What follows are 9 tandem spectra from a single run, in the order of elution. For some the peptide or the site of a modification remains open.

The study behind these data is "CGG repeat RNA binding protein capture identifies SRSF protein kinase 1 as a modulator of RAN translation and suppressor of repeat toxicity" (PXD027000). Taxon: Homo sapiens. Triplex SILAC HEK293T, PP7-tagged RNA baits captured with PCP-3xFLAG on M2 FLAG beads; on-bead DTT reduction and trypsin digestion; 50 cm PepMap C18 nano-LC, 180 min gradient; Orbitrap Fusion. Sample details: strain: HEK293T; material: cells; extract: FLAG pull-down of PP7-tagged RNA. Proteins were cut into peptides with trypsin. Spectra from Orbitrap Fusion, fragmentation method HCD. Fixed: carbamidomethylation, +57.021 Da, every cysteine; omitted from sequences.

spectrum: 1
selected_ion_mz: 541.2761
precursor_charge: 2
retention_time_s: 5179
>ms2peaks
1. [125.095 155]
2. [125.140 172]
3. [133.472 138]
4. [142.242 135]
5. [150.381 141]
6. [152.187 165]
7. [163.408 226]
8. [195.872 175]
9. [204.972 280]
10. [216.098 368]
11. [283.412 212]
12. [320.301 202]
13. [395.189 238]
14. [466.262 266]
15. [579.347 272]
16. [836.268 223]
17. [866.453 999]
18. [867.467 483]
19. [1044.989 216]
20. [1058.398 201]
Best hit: SQSAEIWEK[Label:2H(4)] (65%)
Explained peaks:
m/z 866.45: y7
m/z 216.10: b2
m/z 579.35: y4
m/z 466.26: y3

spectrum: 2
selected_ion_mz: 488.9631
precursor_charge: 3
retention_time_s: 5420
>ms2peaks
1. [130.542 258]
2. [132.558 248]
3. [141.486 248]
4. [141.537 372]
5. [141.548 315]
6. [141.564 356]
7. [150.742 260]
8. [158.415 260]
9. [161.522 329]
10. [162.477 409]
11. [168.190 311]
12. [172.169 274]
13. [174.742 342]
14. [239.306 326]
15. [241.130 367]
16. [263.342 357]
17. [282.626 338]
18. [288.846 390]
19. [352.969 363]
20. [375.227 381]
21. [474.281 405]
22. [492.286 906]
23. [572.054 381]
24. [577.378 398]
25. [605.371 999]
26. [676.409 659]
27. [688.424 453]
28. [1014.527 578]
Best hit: R[Label:13C(6)]LESIATTLVSHK[Label:2H(4)] (80%)
Explained peaks:
m/z 605.37: b5
m/z 492.29: b4
m/z 676.41: b6
m/z 688.42: y6
m/z 474.28: b4-H2O
m/z 577.38: a5
m/z 375.23: y3

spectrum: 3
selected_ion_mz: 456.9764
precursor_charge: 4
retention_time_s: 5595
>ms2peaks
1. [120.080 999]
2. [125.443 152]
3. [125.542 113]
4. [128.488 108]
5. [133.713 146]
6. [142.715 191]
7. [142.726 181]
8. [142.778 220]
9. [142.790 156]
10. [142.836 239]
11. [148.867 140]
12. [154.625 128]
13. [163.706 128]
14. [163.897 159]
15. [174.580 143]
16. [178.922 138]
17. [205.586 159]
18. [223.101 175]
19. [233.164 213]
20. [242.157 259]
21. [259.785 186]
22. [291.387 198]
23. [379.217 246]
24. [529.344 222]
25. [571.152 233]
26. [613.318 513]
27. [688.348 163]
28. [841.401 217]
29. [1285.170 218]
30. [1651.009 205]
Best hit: FLR[Label:13C(6)15N(4)]PSDDEELSFHSK[Label:13C(6)15N(2)] (65%)
Explained peaks:
m/z 120.08: immonium F
m/z 613.32: y5
m/z 242.16: y2
m/z 379.22: y3
m/z 841.40: b7
m/z 233.16: a2

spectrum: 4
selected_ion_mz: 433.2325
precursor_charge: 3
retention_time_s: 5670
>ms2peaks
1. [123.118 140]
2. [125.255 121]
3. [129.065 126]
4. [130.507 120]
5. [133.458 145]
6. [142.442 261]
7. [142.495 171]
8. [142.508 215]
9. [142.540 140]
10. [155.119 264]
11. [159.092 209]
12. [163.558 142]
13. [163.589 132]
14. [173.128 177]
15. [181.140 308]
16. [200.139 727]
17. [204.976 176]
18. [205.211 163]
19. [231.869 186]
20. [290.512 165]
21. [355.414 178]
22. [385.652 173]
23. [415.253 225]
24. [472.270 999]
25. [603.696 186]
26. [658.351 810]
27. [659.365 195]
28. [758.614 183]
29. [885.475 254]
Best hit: NLGQNLWGPHR[Label:13C(6)] (99%)
Molecular formula: C51[13C]6H86N20O15; Precursor mass error: -2.0 ppm; Bond coverage: 5 of 10
Explained peaks:
m/z 472.27: y4
m/z 658.35: y5
m/z 200.14: a2
m/z 181.14: y1
m/z 885.48: y7
m/z 415.25: y3
m/z 159.09: immonium W

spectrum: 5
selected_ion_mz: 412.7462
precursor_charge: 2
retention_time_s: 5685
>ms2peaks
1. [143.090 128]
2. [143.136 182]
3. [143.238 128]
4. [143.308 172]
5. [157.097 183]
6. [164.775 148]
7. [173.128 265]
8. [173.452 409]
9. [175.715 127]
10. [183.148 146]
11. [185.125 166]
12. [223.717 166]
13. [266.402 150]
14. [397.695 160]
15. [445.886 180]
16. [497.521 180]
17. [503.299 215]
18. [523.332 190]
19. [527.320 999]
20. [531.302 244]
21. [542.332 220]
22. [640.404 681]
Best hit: SPLSALAR[Label:13C(6)15N(4)] (65%)
Explained peaks:
m/z 527.32: y5
m/z 640.40: y6
m/z 157.10: a2
m/z 185.13: y1

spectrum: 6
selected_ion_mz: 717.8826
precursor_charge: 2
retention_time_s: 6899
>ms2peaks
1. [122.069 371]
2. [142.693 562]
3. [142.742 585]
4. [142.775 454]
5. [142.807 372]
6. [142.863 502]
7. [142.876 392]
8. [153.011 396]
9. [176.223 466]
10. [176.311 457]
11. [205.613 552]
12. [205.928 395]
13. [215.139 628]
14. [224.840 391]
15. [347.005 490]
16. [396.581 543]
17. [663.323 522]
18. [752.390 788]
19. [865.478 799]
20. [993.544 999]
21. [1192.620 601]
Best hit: ELAQQIEEETIK[Label:2H(4)] (70%)
Explained peaks:
m/z 993.54: y8
m/z 865.48: y7
m/z 752.39: y6
m/z 215.14: a2
m/z 1192.62: y10

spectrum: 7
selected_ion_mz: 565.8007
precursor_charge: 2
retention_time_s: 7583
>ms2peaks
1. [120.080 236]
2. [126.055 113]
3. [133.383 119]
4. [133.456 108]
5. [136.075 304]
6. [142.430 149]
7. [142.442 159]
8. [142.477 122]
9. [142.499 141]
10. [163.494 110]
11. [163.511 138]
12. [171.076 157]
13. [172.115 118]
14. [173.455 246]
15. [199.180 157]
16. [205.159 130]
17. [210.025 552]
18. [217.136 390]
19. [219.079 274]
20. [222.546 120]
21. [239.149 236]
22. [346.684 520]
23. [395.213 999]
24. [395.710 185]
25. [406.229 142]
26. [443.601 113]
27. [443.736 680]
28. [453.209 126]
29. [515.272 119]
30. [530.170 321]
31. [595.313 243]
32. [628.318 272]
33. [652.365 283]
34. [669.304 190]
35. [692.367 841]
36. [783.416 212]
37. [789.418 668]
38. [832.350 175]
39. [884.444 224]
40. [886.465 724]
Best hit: MLPPPPMWR[Label:13C(6)] (98%)
Molecular formula: C47[13C]6H81N13O10S2; Precursor mass error: -0.3 ppm; Bond coverage: 4 of 8
Explained peaks:
m/z 395.21: y6^2
m/z 692.37: y5
m/z 886.47: y7
m/z 443.74: y7^2
m/z 789.42: y6
m/z 346.68: y5^2
m/z 217.14: a2
m/z 595.31: y4

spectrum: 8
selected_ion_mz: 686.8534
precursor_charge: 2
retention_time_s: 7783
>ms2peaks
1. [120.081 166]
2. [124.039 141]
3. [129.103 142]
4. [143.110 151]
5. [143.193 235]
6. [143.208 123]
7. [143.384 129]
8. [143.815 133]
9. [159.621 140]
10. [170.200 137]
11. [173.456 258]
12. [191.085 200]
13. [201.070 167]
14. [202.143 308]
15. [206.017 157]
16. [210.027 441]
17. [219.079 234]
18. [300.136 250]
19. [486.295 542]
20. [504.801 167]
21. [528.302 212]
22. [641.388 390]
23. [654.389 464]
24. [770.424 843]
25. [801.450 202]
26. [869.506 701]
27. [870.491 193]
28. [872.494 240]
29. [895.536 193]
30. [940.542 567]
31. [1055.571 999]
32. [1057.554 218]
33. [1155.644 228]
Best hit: MSVDAVEIETLR[Label:13C(6)15N(4)] (99%)
Molecular formula: C51[13C]6H99N11[15N]4O21S; Precursor mass error: -1.5 ppm; Bond coverage: 7 of 11
Explained peaks:
m/z 1055.57: y9
m/z 770.42: y6
m/z 869.51: y7
m/z 940.54: y8
m/z 641.39: y5
m/z 300.14: b3-H2O
m/z 219.08: b2
m/z 528.30: y4
m/z 191.09: a2
m/z 201.07: b2-H2O

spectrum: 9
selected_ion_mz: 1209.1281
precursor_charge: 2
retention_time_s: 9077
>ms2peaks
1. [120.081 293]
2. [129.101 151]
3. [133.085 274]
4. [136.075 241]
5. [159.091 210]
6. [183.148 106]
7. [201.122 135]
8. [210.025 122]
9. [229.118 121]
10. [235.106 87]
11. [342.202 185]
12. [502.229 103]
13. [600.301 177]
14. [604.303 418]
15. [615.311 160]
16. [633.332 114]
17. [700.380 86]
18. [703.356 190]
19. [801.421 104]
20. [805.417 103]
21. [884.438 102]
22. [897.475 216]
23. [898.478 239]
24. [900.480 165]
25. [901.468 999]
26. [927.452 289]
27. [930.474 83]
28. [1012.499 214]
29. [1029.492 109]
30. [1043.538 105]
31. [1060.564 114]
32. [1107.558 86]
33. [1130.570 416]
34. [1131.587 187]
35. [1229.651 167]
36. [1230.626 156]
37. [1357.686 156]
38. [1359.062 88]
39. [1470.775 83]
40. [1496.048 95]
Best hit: LLDFGSLSNLQVTQPTVGMNFK[Label:13C(6)15N(2)] (90%)
Molecular formula: C102[13C]6H173N25[15N]2O33S; Precursor mass error: -5.6 ppm; Bond coverage: 9 of 21
Explained peaks:
m/z 901.47: y8
m/z 604.30: y5
m/z 1130.57: y10
m/z 120.08: immonium F
m/z 1012.50: y9-NH3
m/z 703.36: y6
m/z 342.20: b3
m/z 1229.65: y11
m/z 615.31: b6-H2O
m/z 1357.69: y12
m/z 201.12: int(SL)
m/z 229.12: int(LD)
m/z 633.33: b6
m/z 1060.56: b10
m/z 1043.54: b10-NH3
m/z 884.44: y8-NH3
m/z 930.47: b9-NH3
m/z 1470.78: y13